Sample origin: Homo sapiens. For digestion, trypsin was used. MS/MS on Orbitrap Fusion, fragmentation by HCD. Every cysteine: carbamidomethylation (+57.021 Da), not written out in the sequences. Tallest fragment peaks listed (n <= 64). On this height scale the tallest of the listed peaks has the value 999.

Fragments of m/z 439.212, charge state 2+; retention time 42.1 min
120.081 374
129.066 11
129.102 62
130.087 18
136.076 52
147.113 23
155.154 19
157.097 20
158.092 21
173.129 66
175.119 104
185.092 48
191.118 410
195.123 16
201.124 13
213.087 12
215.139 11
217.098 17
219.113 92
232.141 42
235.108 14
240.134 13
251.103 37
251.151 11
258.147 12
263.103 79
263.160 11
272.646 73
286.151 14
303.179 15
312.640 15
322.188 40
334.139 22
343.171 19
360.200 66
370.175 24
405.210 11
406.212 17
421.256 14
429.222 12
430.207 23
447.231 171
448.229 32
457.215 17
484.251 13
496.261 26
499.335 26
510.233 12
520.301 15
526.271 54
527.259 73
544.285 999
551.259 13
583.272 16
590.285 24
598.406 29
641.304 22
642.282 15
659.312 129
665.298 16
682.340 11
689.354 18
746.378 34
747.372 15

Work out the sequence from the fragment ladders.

The uncharged mass of the precursor at m/z 439.212 (2+) is 876.409 Da.

y series, C-terminal end first, starting from the mass of water plus a proton (19.018):
y1 175.119: +156.101 = R
y2 303.179: +128.060 = Q
y3 360.200: +57.021 = G
y4 447.231: +87.031 = S
y5 544.285: +97.054 = P
y6 659.312: +115.027 = D
Remaining mass between the last y ion and MH+: 218.10 = a gap that may be A + F (this step gives no order)

Take a proton (1.007) as the start and read the b series from the N-terminus:
b2 219.113: +218.106 = a gap that may be A + F (this step gives no order)
b3 334.139: +115.026 = D

So far the sequence reads (218.106 Da)DPSGQR, with masses in place of the unread parts.

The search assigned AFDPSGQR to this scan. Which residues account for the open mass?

AF weighs 218.106, for the gap of 218.106.
Its calculated mass is 876.409 Da, and the precursor gives 876.409.

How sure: confident, 99%
Ions assigned: F immonium at 120.081, internal-PS-CO at 157.097, y_1-NH3 at 158.092, y_1 at 175.119, internal-PS at 185.092, a_2 at 191.118, internal-DP at 213.087, b_2 at 219.113, internal-FD-CO at 235.108, internal-FD at 263.103, y_5++ at 272.646, y_2-NH3 at 286.151, y_2 at 303.179, b_3 at 334.139, y_3-NH3 at 343.171, y_3 at 360.200, internal-PSGQ at 370.175, y_4-H2O at 429.222, parent-H2O++ at 430.207, y_4 at 447.231, y_5-H2O at 526.271, y_5-NH3 at 527.259, y_5 at 544.285, y_6-H2O at 641.304, y_6-NH3 at 642.282, y_6 at 659.312